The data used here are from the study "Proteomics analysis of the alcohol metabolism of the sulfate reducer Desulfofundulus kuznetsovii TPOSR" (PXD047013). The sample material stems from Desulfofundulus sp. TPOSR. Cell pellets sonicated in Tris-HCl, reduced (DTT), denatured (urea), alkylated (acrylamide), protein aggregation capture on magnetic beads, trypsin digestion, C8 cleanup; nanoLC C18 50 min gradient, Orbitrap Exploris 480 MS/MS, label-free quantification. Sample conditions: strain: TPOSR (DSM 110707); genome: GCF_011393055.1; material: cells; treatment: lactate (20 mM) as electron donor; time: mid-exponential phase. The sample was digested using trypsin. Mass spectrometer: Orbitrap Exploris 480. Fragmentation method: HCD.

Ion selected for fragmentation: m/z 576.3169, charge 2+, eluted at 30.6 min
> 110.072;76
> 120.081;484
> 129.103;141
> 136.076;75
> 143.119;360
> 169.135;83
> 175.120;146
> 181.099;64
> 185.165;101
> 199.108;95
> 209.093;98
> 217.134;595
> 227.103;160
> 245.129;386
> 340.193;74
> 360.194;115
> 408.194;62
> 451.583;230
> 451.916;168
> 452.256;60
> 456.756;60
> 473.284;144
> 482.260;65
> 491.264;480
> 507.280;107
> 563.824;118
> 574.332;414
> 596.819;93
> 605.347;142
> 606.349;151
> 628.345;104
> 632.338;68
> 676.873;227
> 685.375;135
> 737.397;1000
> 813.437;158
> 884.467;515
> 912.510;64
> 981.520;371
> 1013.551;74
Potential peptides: {"GIPFYTIGQR": "99%"}
Formula: C54H82N14O14
Matched peaks:
mz,ion
175.120,y1
473.284,y4
574.332,y5
737.397,y6
884.467,y7
981.520,y8
491.264,y8^2
482.260,y8-H2O^2
143.119,a2
217.134,internal-PF-CO
245.129,internal-PF
408.194,internal-PFY
120.081,immonium F
136.076,immonium Y